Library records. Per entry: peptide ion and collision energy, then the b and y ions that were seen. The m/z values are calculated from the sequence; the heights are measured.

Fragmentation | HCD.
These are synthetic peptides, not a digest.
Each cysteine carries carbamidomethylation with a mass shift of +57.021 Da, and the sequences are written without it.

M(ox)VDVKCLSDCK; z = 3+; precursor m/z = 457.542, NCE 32
147.113=256 = y1+
247.111=82 = b2+
307.143=999 = y2+
362.138=83 = b3+
391.662=42 = y6++
422.170=139 = y3+
455.710=277 = y7++
461.206=21 = b4+
505.244=184 = y8++
509.202=575 = y4+
562.757=227 = y9++
612.292=100 = y10++
622.286=300 = y5+
749.332=22 = b6+
782.317=363 = y6+
910.412=93 = y7+

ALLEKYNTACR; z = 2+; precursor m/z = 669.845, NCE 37
175.119=228 = y1+
185.128=516 = b2+
298.213=171 = b3+
335.150=54 = y2+
406.187=110 = y3+
427.255=19 = b4+
456.721=181 = y7++
507.234=156 = y4+
521.243=58 = y8++
577.785=74 = y9++
621.277=451 = y5+
634.327=25 = y10++
718.413=14 = b6+
784.341=999 = y6+
912.436=542 = y7+
1041.478=518 = y8+
1154.562=279 = y9+

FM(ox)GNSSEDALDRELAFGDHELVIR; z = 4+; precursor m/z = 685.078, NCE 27
175.119=22 = y1+
288.203=9 = y2+
295.111=181 = b2+
352.133=27 = b3+
383.732=62 = y6++
387.271=10 = y3+
441.246=10 = y7++
466.175=20 = b4+
469.756=21 = y8++
500.355=36 = y4+
518.951=18 = y13+++
543.291=33 = y9++
553.208=11 = b5+
557.293=7 = y14+++
578.809=16 = y10++
594.988=10 = y15+++
618.667=85 = y16+++
629.398=47 = y5+
657.009=51 = y17+++
700.024=45 = y18+++
703.637=12 = b19+++
729.034=111 = y19+++
746.652=14 = b20+++
758.045=182 = y20+++
766.457=13 = y6+
777.923=16 = y13++
784.346=11 = b21+++
796.059=83 = y21+++
815.066=999 = y22+++
817.369=4 = b22+++
835.436=11 = y14++
864.078=83 = y23+++
881.484=9 = y7+
884.309=6 = b8+
891.979=7 = y15++
927.497=17 = y16++
938.505=23 = y8+
985.010=18 = y17++
986.423=8 = b18++
1049.532=13 = y18++
1085.574=14 = y9+
1093.048=17 = y19++
1136.564=16 = y20++
1156.611=9 = y10+

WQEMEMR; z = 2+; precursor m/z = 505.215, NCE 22
175.119=36 = y1+
306.159=87 = y2+
315.145=350 = b2+
412.175=24 = y6++
435.202=40 = y3+
566.242=130 = y4+
695.285=999 = y5+
823.344=258 = y6+

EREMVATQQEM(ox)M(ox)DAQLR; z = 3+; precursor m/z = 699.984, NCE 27
288.203=331 = y2+
416.262=175 = y3+
448.702=339 = y7++
487.299=303 = y4+
577.252=271 = y9++
601.777=214 = b10++
602.326=365 = y5+
645.302=862 = b5+
691.806=267 = y11++
716.340=999 = b6+
749.361=492 = y6+
817.387=364 = b7+
896.396=491 = y7+
945.446=489 = b8+
1025.439=465 = y8+
1073.504=166 = b9+
1153.498=368 = y9+

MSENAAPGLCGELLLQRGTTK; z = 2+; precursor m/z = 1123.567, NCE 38
219.080=109 = b2+
348.122=57 = b3+
406.230=79 = y4+
533.202=205 = b5+
562.331=111 = y5+
690.389=122 = y6+
803.473=200 = y7+
821.951=150 = y15++
916.557=206 = y8+
1029.641=184 = y9+
1215.706=264 = y11+
1375.736=302 = y12+
1545.842=109 = y14+
1642.895=999 = y15+
1713.932=96 = y16+

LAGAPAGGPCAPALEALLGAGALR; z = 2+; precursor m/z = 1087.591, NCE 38
175.119=162 = y1+
185.128=150 = b2+
242.150=197 = b3+
288.203=39 = y2+
313.187=115 = b4+
416.262=97 = y4+
544.320=249 = y6+
657.404=126 = y7+
770.488=82 = y8+
841.525=226 = y9+
970.568=190 = y10+
1083.652=121 = y11+
1154.689=45 = y12+
1251.742=999 = y13+
1322.779=161 = y14+
1482.810=77 = y15+
1579.862=234 = y16+
1636.884=144 = y17+
1693.905=159 = y18+

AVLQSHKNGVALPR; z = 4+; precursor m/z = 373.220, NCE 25
136.589=25 = y2++
171.113=368 = b2+
175.119=267 = y1+
272.172=822 = y2+
284.197=17 = b3+
385.256=198 = y3+
402.895=62 = y11+++
427.764=87 = y8++
440.590=889 = y12+++
456.293=999 = y4+
468.257=208 = b9++
473.612=226 = y13+++
539.809=758 = y10++
553.309=70 = b11++
555.361=29 = y5+
603.839=280 = y11++
612.383=107 = y6+
660.381=92 = y12++
726.426=140 = y7+
854.521=101 = y8+
935.506=61 = b9+

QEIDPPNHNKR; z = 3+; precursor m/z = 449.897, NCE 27
175.119=19 = y1+
258.108=16 = b2+
277.662=8 = y4++
303.214=2 = y2+
334.683=7 = y5++
371.193=3 = b3+
383.209=73 = y6++
417.257=10 = y3+
431.736=999 = y7++
486.219=10 = b4+
489.249=50 = y8++
545.791=25 = y9++
554.316=13 = y4+
583.272=2 = b5+
610.313=10 = y10++
668.359=12 = y5+
765.411=27 = y6+
862.464=6 = y7+